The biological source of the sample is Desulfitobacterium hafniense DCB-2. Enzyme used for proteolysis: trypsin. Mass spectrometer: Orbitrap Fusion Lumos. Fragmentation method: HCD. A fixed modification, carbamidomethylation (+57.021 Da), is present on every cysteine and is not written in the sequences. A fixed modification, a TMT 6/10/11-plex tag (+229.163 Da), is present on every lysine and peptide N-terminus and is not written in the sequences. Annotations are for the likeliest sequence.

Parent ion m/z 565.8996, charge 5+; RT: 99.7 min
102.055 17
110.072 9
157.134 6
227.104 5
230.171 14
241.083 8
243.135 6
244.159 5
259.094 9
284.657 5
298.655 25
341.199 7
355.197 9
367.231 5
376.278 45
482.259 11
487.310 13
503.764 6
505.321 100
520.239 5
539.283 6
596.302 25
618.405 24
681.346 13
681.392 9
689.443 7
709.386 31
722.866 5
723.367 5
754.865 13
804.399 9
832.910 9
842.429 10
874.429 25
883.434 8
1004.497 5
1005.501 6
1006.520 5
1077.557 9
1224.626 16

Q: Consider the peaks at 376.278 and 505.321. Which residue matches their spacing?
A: Delta = 129.043; match: glutamate (E) (residue mass 129.043).

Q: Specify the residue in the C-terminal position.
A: That is lysine (K).

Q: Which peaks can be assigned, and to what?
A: y1 376.278, y2 505.321, y3 618.405, y4 689.443, b1 367.231, b2 482.259, b3 596.302, b3^2+ 298.655, b4 709.386, b4^2+ 355.197, b7 1006.520, b7^2+ 503.764, b8 1077.557, b8^2+ 539.283, b9 1224.626, b10^2+ 681.346, b11^2+ 754.865, b12^2+ 804.399, b13^2+ 832.910, b14^2+ 883.434, b16^2+ 1004.497, y2-H2O 487.310, y2-H2O^2+ 244.159, b14-H2O^2+ 874.429, a4 681.392, internal PE 227.104, internal EE-H2O 241.083, internal IE 243.135, internal EE 259.094, imm. E 102.055, imm. H 110.072, cleaved tag 230.171

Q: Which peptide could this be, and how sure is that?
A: HDNLPEAAFHM(+15.99)VGTIEEAIEK, probability 99%

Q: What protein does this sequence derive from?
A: ATP synthase subunit beta (atpD, B8FZ34), residues 439 to 459.